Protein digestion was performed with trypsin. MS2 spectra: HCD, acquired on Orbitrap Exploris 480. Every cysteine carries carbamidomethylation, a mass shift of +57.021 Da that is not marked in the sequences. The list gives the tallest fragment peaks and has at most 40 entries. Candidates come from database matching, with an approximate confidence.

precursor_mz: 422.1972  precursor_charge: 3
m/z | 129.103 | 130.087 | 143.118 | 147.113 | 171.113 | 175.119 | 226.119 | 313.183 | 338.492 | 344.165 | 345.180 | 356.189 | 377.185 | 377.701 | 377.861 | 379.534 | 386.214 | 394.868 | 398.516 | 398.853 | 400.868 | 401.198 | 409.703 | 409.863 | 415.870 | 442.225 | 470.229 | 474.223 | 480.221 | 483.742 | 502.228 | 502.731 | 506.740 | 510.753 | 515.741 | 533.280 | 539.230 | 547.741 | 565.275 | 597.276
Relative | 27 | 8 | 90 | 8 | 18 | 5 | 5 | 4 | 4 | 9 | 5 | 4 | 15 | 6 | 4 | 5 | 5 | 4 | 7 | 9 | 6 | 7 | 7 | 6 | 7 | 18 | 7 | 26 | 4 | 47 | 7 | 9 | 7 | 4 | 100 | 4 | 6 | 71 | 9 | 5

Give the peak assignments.
143.118 a2, 171.113 b2, 175.119 y1, 313.183 y5-CH4SO 2+, 345.180 y5 2+, 377.701 y6-CH4SO 2+, 386.214 y3, 398.516 y9 3+, 398.853 y9 3+ iso1, 400.868 precursor-CH4SO 3+, 401.198 internal M(ox)RP, 409.703 y6 2+, 442.225 y7-CH4SO 2+, 474.223 y7 2+, 515.741 y8-CH4SO 2+, 539.230 y8-NH3 2+, 547.741 y8 2+, 565.275 y9-CH4SO 2+, 597.276 y9 2+

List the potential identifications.
AVM(ox)EEM(ox)RPNR (near certain)